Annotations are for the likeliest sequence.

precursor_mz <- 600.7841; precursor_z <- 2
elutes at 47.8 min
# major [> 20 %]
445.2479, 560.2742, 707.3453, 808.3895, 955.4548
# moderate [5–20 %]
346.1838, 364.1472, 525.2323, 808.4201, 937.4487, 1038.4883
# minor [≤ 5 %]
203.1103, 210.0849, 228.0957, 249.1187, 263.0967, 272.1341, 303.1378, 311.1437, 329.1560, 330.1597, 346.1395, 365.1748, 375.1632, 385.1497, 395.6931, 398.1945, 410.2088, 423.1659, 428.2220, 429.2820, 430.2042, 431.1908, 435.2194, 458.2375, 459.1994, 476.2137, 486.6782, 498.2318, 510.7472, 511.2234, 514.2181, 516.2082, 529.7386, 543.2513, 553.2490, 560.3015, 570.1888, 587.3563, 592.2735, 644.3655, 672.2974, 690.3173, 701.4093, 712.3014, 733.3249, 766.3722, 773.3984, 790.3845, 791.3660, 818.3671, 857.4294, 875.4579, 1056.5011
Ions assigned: 346.1838 = y3; 445.2479 = y4; 560.2742 = y5; 707.3453 = y6; 808.3895 = y7; 955.4548 = y8; 1056.5011 = y9; 272.1341 = y2-NH3; 329.1560 = y3-NH3; 428.2220 = y4-NH3; 543.2513 = y5-NH3; 690.3173 = y6-NH3; 790.3845 = y7-H2O; 791.3660 = y7-NH3; 395.6931 = y7-H2O++; 937.4487 = y8-H2O; 1038.4883 = y9-H2O; 228.0957 = b3-H2O; 375.1632 = b4-H2O; 476.2137 = b5-H2O; 592.2735 = parent-NH3++; 346.1395 = int TFD-H2O; 364.1472 = int TFD
Putative IDs:
1) GSTFTFDVGNR	0.99
PTMs: none
Molecular formula: C52H77N15O18
Monoisotopic mass: 1199.5571 Da
Precursor error: -2.9 ppm
Share of listed intensity explained: 77%
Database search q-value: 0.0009
Protein match: Apolipoprotein M (A0A8D0AUR3)
Order taken from the database: G1-S2, G9-R11

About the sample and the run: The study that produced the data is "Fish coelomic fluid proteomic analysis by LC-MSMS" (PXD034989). Digestion of the proteins employed trypsin. Acquisition was done on timsTOF Pro.